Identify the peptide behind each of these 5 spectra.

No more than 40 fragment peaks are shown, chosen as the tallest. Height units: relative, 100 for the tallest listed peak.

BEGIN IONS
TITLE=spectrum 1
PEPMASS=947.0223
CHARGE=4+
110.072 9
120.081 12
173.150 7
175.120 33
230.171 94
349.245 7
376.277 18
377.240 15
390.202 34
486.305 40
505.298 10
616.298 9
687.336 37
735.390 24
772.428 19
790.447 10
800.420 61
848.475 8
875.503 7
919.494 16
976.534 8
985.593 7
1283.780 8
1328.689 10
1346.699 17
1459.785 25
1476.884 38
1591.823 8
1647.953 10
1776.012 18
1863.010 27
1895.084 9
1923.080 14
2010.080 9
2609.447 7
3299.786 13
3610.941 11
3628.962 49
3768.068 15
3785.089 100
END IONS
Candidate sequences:
1) [TMT6plex]-FQTEIQTVNK[TMT6plex]QFPC[Carbamidomethyl]EPFK[TMT6plex]FLEPTLR - 99%
Chemical formula: C167[13C]12H277N38[15N]3O46S
Explained intensity: 62%
Residues whose order the peaks leave open: T3-E4, T7-V8, N9-K10, P13-E15, P16-K18, F19-E21, P22-L24
Peak annotations: precursor (3785.09), whole tag (230.17), y4 (486.31), y10 (1476.88), internal-FLE (390.20), y1 (175.12), y13 (1863.01), b4 (735.39), b11 (1776.01), b1 (377.24), b12 (1923.08), b21 (3299.79), imm(F) (120.08), b10 (1647.95), b2 (505.30), y14 (2010.08), a12 (1895.08), b6 (976.53), b5 (848.48), a1 (349.25), y7 (875.50), y17 (2609.45)

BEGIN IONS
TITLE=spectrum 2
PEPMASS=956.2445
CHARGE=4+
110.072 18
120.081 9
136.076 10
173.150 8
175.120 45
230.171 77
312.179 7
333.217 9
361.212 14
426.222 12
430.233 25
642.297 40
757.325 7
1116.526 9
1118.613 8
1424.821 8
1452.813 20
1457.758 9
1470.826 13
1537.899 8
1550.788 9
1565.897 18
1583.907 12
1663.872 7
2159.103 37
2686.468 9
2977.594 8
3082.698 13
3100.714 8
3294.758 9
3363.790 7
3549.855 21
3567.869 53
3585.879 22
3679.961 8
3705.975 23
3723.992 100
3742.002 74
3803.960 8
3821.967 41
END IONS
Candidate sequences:
1) [TMT6plex]-MS[Phospho]GFIYQGK[TMT6plex]LPTTGMTITK[TMT6plex]LEDSENHR - 90%
Chemical formula: C156[13C]12H273N39[15N]3O52PS2
Explained intensity: 57%
Residues whose order the peaks leave open: G3-I5, Y6-Q7, G8-K9, P11-I17, T18-E21, S23-E24
Peak annotations: whole tag (230.17), y1 (175.12), precursor (3821.97), y5 (642.30), y17 (2159.10), b2-98 (430.23), b26-98 (3549.86), b9-98 (1452.81), b10-98 (1565.90), imm(H) (110.07), b1 (361.21), b22-98 (3082.70), y3 (426.22), imm(Y) (136.08), y20 (2686.47), a1 (333.22), y10 (1457.76), y25 (3294.76), b9 (1550.79), imm(F) (120.08), y22 (2977.59), y26-98 (3363.79), y6 (757.33), b10 (1663.87), y2 (312.18)

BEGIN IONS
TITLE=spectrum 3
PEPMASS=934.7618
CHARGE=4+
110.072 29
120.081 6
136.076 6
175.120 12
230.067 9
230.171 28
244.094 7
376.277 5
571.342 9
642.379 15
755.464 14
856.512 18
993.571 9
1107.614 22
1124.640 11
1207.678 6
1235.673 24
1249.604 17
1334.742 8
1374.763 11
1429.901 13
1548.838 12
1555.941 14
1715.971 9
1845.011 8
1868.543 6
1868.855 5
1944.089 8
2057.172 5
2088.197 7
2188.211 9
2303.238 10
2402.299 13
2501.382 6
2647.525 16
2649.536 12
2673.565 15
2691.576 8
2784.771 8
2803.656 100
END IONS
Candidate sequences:
1) [TMT6plex]-NVQALTHNQVVDMLVEC[Carbamidomethyl]PK[TMT6plex]GSEVTLLVQR - 99%
Chemical formula: C156[13C]8H277N43[15N]2O49S2
Explained intensity: 52%
Residues whose order the peaks leave open: N1-Q3, P18-Q28
Peak annotations: imm(H) (110.07), whole tag (230.17), b9 (1235.67), b8 (1107.61), b6 (856.51), b4 (642.38), b5 (755.46), y12 (1555.94), y19 (2402.30), y1 (175.12), b12 (1548.84), y18 (2303.24), y13 (1715.97), b3 (571.34), y17 (2188.21), b7 (993.57), b10 (1334.74), y15 (1944.09), y14 (1845.01), a9 (1207.68), y20 (2501.38), y16 (2057.17)

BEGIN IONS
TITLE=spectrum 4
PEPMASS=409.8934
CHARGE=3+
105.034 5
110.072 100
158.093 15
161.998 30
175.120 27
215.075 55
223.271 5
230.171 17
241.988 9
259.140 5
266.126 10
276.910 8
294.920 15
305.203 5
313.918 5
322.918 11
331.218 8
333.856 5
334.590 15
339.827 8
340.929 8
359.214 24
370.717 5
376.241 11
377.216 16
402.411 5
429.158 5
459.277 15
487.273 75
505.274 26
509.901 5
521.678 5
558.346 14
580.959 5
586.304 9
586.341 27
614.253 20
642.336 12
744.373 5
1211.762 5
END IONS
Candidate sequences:
1) [TMT6plex]-EQVHQTTR - 90%
Chemical formula: C48[13C]4H87N16[15N]O17
Explained intensity: 60%
Residues whose order the peaks leave open: none
Peak annotations: imm(H) (110.07), b2 (487.27), y1 (175.12), b3 (586.34), y4 (505.27), b1 (359.21), whole tag (230.17), y3 (377.22), y1-17 (158.09), a2 (459.28), a3 (558.35), y5 (642.34), internal-HQ (266.13), a1 (331.22), y2-17 (259.14)

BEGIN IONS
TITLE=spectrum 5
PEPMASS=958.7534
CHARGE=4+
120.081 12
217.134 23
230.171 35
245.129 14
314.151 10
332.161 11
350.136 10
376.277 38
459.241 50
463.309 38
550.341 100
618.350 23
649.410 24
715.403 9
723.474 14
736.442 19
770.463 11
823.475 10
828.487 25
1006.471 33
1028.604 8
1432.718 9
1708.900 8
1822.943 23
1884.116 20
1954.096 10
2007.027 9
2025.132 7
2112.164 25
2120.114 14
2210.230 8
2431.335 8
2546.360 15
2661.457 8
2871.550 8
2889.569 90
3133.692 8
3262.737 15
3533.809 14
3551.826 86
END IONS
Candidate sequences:
1) [TMT6plex]-VASMPLISSTC[Carbamidomethyl]DMVSAAYASTK[TMT6plex]ESYPHIK[TMT6plex] - 90%
Chemical formula: C160[13C]12H278N37[15N]3O51S3
Explained intensity: 18%
Residues whose order the peaks leave open: V1-M4, I7-S8, S9-M13, V14-Y25, P26-I28
Peak annotations: y1 (376.28), whole tag (230.17), b6 (828.49), b4 (618.35), y4 (723.47), b5 (715.40), y16 (2210.23), b8 (1028.60)

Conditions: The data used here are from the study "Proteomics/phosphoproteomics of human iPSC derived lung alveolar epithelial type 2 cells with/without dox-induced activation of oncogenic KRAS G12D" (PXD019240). Sample from Homo sapiens. Cleavage enzyme: trypsin. Mass spectrometer used: Q Exactive HF-X. These are deconvoluted peaks, so an ion of higher charge, the precursor included, can appear at its 1+ m/z.